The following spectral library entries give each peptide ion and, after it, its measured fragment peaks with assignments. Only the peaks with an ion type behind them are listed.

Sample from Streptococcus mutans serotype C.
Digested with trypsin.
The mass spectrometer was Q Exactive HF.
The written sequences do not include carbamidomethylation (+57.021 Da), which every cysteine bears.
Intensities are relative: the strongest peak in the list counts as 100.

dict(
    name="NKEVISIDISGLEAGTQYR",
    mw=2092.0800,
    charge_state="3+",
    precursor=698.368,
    mz_values=[1309.624, 1156.617, 1138.599, 1099.585, 1081.527, 1063.510, 994.494, 976.491, 937.476, 899.479, 881.467, 824.388, 806.377, 784.451, 695.347, 678.330, 677.339, 671.371, 654.351, 653.361, 624.308, 607.288, 606.298, 584.339, 567.288, 471.253, 429.233, 387.186, 372.186, 355.163, 354.175, 338.180, 321.156, 316.148, 298.137, 258.145, 243.141, 240.134, 229.117, 226.117, 201.123, 183.112, 175.119, 173.128, 171.114, 158.092],
    intensity_values=[4, 20, 4, 3, 50, 10, 52, 3, 16, 45, 3, 85, 11, 11, 100, 4, 4, 16, 3, 4, 94, 4, 3, 22, 20, 27, 11, 4, 13, 3, 3, 15, 4, 23, 3, 7, 9, 4, 14, 8, 29, 2, 21, 14, 6, 3],
    label=["y12", "b11", "b11-18", "b10", "y10", "y10-18", "y9", "y9-18", "y8", "b8", "b8-18", "y7", "y7-18", "b7", "y6", "y6-17", "y6-18", "b6", "b6-17", "b6-18", "y5", "y5-17", "y5-18", "b5", "y4", "b4", "int. EVIS", "int. SGLE", "b3", "b3-17", "b3-18", "y2", "y2-17", "int. SID", "int. SID-18", "int. KE", "b2", "int. KE-18", "int. EV", "b2-17", "int. IS", "int. IS-18", "y1", "int. IS-28", "int. GL", "y1-17"]
)
P(correct): 99%